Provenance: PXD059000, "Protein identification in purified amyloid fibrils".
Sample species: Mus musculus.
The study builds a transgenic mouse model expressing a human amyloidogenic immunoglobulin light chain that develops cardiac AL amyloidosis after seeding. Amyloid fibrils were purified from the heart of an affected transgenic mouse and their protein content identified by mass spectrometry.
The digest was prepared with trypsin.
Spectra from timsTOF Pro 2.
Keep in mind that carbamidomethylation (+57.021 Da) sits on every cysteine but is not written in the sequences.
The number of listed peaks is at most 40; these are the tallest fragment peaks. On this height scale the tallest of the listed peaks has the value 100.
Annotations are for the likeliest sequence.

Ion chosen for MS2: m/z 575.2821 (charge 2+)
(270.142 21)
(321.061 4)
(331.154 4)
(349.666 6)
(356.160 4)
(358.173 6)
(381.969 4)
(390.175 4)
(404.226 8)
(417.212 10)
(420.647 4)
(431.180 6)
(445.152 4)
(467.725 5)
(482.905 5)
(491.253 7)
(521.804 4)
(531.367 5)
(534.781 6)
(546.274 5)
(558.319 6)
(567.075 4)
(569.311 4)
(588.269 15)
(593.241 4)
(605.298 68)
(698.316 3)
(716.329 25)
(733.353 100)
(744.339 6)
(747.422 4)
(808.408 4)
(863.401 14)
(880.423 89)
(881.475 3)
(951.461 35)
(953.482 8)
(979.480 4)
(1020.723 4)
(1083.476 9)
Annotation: 404.226: y3 +QTR, 491.253: y4 +S, 605.298: y5 +N, 733.353: y6 +Q, 880.423: y7 +F, 951.461: y8 +A, 270.142: b3 +(fo)-AVA, 417.212: b4 +F, 588.269: y5-17, 716.329: y6-17, 358.173: y6-18(2+), 863.401: y7-17, 467.725: y8-17(2+), 390.175: FQN internal
Possible identities:
1. (fo)-AVAFQNSQTR [0.90]
Elemental formula: C48H76N16O17
Theoretical neutral mass: 1148.5574 Da
Share of listed intensity explained: 77%
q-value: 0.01
Source protein: Cytochrome b-c1 complex subunit 2, mitochondrial (Uqcrc2, Q9DB77)
Observed mass: 1148.550 Da